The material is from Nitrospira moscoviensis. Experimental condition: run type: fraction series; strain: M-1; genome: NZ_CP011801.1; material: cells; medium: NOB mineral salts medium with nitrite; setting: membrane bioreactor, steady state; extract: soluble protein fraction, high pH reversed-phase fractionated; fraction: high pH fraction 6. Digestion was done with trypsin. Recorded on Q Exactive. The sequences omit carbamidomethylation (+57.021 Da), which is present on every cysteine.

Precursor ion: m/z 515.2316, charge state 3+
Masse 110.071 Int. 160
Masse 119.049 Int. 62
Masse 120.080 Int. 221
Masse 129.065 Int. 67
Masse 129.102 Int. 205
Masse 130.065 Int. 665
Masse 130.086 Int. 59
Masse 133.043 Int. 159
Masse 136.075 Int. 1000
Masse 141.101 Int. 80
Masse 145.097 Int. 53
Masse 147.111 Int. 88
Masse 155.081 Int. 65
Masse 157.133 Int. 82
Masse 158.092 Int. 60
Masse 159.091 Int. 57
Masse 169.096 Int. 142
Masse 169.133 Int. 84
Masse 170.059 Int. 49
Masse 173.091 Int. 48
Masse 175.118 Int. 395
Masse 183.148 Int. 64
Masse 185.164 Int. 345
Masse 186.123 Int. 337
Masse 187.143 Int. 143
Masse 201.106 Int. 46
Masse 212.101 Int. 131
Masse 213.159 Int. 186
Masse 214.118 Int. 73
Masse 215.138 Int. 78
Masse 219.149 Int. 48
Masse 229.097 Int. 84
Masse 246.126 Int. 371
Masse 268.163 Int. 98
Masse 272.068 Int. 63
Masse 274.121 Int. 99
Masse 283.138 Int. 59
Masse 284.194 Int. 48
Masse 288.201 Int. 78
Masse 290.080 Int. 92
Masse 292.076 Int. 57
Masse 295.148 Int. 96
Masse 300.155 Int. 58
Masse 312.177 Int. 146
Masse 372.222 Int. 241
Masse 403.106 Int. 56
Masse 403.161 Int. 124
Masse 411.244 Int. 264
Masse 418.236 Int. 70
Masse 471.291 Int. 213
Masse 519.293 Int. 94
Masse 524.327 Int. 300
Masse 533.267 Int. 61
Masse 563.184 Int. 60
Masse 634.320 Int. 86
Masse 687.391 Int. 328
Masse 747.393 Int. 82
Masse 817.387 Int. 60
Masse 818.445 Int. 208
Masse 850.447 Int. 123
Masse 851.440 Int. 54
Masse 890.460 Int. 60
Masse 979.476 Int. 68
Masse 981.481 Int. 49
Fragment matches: 175.118 -> y1 | 312.177 -> y2 | 411.244 -> y3 | 524.327 -> y4 | 687.391 -> y5 | 850.447 -> y6 | 981.481 -> y7 | 274.121 -> b2 | 403.161 -> b3 | 563.184 -> b4 | 158.092 -> y1-NH3 | 295.148 -> y2-NH3 | 133.043 -> a1 | 246.126 -> a2 | 185.164 -> LV-CO internal | 213.159 -> LV internal | 272.068 -> EC-H2O internal | 290.080 -> EC internal | 292.076 -> CM internal | 110.071 -> imm(H) | 136.075 -> imm(Y)
Proposed sequence: CLECMYYLVHR - 99%
Mods: only the fixed ones; Formula: C67H102N18O18S3; Matched intensity: 49%; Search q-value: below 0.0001; Precursor neutral mass: 1542.673 Da; Residues the ladder does not order: C1-L2